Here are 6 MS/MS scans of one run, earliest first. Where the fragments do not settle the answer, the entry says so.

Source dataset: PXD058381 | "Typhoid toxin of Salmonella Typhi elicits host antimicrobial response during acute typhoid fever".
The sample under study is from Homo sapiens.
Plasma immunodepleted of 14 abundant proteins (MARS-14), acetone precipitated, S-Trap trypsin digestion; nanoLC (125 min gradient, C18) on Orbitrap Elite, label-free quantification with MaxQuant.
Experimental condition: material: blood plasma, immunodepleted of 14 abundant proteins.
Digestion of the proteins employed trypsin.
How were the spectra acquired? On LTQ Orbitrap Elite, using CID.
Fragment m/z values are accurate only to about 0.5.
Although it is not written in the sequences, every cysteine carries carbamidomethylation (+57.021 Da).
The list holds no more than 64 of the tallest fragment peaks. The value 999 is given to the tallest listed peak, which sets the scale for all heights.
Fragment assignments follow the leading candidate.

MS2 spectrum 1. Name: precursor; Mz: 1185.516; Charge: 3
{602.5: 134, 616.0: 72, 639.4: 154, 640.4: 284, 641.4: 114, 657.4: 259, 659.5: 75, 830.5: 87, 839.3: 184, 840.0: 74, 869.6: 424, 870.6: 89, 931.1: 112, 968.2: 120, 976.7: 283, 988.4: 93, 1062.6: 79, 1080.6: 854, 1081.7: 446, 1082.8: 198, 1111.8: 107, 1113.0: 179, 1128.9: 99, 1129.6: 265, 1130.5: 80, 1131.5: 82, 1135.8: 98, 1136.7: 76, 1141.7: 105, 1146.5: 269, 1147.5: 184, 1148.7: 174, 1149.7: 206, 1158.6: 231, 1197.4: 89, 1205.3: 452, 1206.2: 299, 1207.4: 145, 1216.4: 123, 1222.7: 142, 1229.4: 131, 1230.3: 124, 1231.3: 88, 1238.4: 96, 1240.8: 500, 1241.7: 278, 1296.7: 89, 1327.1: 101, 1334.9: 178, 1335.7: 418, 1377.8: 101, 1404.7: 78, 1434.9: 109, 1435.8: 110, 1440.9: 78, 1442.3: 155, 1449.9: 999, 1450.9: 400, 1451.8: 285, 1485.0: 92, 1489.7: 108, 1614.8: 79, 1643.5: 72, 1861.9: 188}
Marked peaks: 602.5 -> y6; 639.4 -> b5-H2O; 640.4 -> b5-NH3; 641.4 -> b5-NH3 isotope; 657.4 -> b5; 839.3 -> y17++; 869.6 -> y9; 870.6 -> y9 isotope; 931.1 -> b16-H2O++; 976.7 -> y19++; 1062.6 -> y11-H2O; 1080.6 -> y11; 1081.7 -> y11 isotope; 1129.6 -> b9-NH3; 1130.5 -> b9-NH3 isotope; 1146.5 -> b9; 1147.5 -> b9 isotope; 1205.3 -> y24++; 1222.7 -> y12-H2O; 1238.4 -> b22++; 1240.8 -> y12; 1241.7 -> y12 isotope; 1377.8 -> y13; 1434.9 -> y14; 1435.8 -> y14 isotope; 1440.9 -> y28-H2O++; 1449.9 -> y28++
Candidate sequences:
#1 QCRPN[+0.9840]GMWDGETAVCDNGAGHCPNPGISLGAVR (confidence 85%)
Molecular formula: C144H224N48O50S4
Protein match: Complement C2 (C2, P06681)
Protein positions: 130-162

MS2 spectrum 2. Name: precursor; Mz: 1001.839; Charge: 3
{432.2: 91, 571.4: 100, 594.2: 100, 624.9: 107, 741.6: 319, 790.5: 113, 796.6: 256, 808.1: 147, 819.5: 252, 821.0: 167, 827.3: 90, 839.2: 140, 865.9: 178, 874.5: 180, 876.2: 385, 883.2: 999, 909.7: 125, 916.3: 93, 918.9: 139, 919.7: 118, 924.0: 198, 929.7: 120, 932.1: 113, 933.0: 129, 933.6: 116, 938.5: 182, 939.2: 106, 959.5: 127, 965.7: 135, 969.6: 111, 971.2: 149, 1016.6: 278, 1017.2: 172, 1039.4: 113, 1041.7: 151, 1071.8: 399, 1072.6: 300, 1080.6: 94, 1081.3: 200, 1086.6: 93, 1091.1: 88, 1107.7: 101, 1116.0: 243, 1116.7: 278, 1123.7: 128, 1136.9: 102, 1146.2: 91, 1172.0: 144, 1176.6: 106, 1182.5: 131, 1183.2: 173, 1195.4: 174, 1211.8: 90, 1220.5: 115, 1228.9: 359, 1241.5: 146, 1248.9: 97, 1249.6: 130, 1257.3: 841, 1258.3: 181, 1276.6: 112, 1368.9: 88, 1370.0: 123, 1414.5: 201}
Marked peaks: 571.4 -> y5; 741.6 -> y12++; 796.6 -> y7; 876.2 -> y24+++; 883.2 -> y15++; 909.7 -> y8; 929.7 -> y25+++; 933.0 -> y16++; 1016.6 -> y18++; 1071.8 -> y19-H2O++; 1080.6 -> y19++; 1116.0 -> y20++; 1228.9 -> y22++; 1257.3 -> y23++
Candidate sequences:
#1 DTCLGPQAQAPVPADFCQHLPKPVTVR as its M+1 isotope (confidence 90%)
Molecular formula: C131H208N38O39S2
Protein match: A disintegrin and metalloproteinase with thrombospondin motifs 13 (ADAMTS13, Q76LX8)
Protein positions: 1097-1123

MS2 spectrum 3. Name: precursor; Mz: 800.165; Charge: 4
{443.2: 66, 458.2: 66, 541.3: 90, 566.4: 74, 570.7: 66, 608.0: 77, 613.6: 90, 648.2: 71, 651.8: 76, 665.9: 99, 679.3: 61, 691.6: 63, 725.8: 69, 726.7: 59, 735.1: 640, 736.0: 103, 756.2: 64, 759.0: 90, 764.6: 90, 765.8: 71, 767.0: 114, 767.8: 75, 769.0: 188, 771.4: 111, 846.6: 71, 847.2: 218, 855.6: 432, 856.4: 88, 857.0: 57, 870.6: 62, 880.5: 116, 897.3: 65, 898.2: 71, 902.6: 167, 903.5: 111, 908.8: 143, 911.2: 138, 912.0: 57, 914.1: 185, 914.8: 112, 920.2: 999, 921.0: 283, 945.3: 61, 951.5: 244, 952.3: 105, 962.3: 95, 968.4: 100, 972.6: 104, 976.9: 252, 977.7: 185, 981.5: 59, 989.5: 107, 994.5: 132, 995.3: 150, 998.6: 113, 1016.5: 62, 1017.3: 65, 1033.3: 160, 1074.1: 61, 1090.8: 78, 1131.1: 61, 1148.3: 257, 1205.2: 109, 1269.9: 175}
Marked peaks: nothing assigned
Candidate sequences: no peptide assigned

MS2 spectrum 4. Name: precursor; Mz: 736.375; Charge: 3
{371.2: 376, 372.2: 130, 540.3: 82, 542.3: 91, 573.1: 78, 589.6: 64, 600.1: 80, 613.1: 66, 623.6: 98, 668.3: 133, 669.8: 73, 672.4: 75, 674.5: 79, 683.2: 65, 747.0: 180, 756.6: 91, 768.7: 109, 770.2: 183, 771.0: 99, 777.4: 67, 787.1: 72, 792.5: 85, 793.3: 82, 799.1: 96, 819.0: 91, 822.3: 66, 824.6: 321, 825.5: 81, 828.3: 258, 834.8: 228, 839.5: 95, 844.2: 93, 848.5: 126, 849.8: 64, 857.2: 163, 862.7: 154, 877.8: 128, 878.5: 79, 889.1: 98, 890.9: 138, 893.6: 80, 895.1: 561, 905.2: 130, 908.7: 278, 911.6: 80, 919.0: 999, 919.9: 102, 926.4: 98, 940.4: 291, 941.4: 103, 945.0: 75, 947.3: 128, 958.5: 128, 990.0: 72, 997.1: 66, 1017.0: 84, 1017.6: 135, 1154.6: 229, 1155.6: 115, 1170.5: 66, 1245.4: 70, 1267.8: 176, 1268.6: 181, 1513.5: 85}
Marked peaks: nothing assigned
Candidate sequences: not identified

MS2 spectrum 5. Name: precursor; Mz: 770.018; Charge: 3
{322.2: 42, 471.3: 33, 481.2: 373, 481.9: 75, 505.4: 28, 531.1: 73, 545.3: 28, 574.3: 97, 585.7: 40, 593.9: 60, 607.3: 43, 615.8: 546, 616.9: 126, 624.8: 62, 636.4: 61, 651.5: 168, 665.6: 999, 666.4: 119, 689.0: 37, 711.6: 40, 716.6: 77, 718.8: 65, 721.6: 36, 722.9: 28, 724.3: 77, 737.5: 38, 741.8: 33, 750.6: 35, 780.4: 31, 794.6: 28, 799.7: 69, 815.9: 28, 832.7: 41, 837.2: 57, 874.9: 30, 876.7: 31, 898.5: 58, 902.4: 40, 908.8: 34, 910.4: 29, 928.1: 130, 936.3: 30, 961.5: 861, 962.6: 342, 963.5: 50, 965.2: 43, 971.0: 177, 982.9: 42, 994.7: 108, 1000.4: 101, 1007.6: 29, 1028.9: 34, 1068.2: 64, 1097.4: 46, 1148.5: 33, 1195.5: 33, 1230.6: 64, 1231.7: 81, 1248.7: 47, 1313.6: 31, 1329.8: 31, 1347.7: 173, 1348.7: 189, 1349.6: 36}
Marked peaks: 481.2 -> y8++; 505.4 -> y4; 531.1 -> y9++; 574.3 -> b9++; 615.8 -> b10-H2O++; 624.8 -> b10++; 636.4 -> y5; 665.6 -> b11-H2O++; 718.8 -> y12++; 722.9 -> b12++; 902.4 -> b15++; 961.5 -> y8; 962.6 -> y8 isotope; 1000.4 -> b8; 1230.6 -> b10-H2O; 1248.7 -> b10; 1347.7 -> b11
Candidate sequences:
#1 [+27.9949]-DSFHLDEQFTVPVEMMQAR (confidence 75%)
#2 DS[+27.9949]FHLDEQFTVPVEMMQAR (confidence 15%)
The peaks do not settle the modification site.
Protein match: Alpha-2-antiplasmin (SERPINF2, P08697)
Protein positions: 253-271

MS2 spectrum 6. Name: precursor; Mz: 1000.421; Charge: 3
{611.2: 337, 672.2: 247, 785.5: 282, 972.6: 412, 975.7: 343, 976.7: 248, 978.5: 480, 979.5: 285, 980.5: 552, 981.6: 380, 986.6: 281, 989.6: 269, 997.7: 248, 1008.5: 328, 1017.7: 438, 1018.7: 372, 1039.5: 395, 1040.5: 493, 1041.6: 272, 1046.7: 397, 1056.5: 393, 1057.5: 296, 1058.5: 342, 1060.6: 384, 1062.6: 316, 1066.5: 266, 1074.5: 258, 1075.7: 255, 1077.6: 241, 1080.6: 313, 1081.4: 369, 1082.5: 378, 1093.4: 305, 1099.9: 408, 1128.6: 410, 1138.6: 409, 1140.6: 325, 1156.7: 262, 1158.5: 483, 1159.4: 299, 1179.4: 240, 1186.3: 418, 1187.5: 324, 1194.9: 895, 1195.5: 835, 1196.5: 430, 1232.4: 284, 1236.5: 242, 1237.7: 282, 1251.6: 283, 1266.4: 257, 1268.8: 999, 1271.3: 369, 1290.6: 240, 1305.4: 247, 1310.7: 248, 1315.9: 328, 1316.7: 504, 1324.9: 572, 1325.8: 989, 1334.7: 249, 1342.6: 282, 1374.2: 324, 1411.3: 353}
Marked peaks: 611.2 -> y5; 785.5 -> b14++; 1039.5 -> y9; 1081.4 -> b19++; 1138.6 -> b20++; 1158.5 -> b10; 1159.4 -> b10 isotope; 1186.3 -> y10; 1187.5 -> y10 isotope; 1194.9 -> b21++; 1268.8 -> b22++; 1271.3 -> b11; 1324.9 -> b23++; 1342.6 -> b12; 1411.3 -> b25++
Candidate sequences:
#1 DTTCSSCQAFLANLDEFAEDIFLN[+0.9840]GC (confidence 80%)